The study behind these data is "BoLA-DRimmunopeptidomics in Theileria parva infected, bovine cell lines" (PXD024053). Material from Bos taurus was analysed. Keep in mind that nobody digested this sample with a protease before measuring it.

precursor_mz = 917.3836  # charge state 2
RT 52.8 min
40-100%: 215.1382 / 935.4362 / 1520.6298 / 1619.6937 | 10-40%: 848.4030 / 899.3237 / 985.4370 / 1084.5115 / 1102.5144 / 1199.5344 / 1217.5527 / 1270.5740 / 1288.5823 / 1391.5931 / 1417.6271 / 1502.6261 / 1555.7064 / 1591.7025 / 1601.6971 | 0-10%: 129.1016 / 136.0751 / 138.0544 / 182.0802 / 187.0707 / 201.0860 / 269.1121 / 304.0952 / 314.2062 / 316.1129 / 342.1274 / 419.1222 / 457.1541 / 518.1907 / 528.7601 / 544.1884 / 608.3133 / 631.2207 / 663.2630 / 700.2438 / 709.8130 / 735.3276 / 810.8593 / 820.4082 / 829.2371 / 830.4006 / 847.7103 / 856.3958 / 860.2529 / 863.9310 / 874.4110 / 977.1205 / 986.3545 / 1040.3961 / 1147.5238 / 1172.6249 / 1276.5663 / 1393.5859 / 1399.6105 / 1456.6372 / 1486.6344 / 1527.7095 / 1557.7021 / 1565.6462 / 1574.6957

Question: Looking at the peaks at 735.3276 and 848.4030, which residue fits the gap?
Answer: gap=113.0754; residue=leucine or isoleucine (L/I); residue mass=113.0841

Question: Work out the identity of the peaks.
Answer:
m/z 182.0802: y1 +Y
m/z 269.1121: y2 +S
m/z 899.3237: y8
m/z 986.3545: y9 +S
m/z 735.3276: b6
m/z 848.4030: b7 +I
m/z 935.4362: b8 +S
m/z 1147.5238: b10 +PD
m/z 1276.5663: b11 +E
m/z 1391.5931: b12 +D
m/z 1565.6462: b14 +SS
m/z 830.4006: b7-H2O
m/z 820.4082: a7
m/z 136.0751: immonium Y

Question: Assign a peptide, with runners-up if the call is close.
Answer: EMGRFNISPDEDSSSY
Chance of being right: 99%
Lower-ranked matches: none close